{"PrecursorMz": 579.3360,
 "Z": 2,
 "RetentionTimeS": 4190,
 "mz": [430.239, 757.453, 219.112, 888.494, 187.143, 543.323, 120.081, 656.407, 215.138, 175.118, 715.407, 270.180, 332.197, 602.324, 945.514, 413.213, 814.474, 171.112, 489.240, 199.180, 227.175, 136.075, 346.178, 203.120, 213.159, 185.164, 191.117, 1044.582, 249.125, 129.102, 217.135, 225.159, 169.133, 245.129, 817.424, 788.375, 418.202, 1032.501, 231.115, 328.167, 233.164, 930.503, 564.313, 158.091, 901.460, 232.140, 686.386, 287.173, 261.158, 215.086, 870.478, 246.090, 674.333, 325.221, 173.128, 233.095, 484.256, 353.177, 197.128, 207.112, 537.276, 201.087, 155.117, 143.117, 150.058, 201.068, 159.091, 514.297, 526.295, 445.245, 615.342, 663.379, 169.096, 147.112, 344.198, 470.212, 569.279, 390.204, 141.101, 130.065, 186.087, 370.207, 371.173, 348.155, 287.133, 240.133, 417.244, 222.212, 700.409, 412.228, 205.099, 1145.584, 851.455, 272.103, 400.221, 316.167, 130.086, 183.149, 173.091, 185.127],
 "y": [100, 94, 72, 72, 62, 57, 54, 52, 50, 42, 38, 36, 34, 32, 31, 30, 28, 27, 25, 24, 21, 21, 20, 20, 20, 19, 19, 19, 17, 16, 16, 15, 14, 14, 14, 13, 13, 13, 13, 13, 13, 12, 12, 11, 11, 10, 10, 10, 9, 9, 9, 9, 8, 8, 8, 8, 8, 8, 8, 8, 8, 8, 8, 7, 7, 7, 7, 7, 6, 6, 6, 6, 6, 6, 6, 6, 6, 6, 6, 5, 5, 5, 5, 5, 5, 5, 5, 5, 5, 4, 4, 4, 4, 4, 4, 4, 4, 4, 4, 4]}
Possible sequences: {"LGVMTLLPASR": 0.99}
Mods: none
Chemical formula: C51H92N14O14S
Monoisotopic mass: 1156.6638 Da
Backbone bonds with an ion: 8 of 10
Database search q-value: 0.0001
Protein match: Protein tyrosine phosphatase, receptor type, f polypeptide (PTPRF),-interacting protein (liprin), alpha 1 (Ppfia1, S4R1D4)
Protein positions: 250-260
Observed mass: 1156.657 Da
Residues the ladder does not order: P8-S10
Fragment matches:
- y1+, 175.118
- y4+, 430.239
- y5+, 543.323
- y6+, 656.407
- y7+, 757.453
- y8+, 888.494
- y10+, 1044.582
- b2+, 171.112
- b3+, 270.180
- y1-NH3+, 158.091
- y4-H2O+, 412.228
- y4-NH3+, 413.213
- y5-NH3+, 526.295
- y8-H2O+, 870.478
- b5-H2O+, 484.256
- a2+, 143.117
- internal MTL-H2O, 328.167
- internal MTL, 346.178
- internal VMTL, 445.245
Likely interfering peptide: MNAEFIMLNHFSQR/3 at m/z 579.94, with b2+ 246.090, y4+ 537.276, y5+ 674.333, y6+ 788.375, y7+ 901.460, y8+ 1032.501, y9+ 1145.584

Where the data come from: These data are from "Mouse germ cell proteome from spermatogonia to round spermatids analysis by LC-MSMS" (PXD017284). Taxon: Mus musculus. Experimental condition: material: male germ cells; fraction: fraction 5. enzyme=trypsin. Mass spectrometer: Q Exactive HF. Fragmentation method: HCD.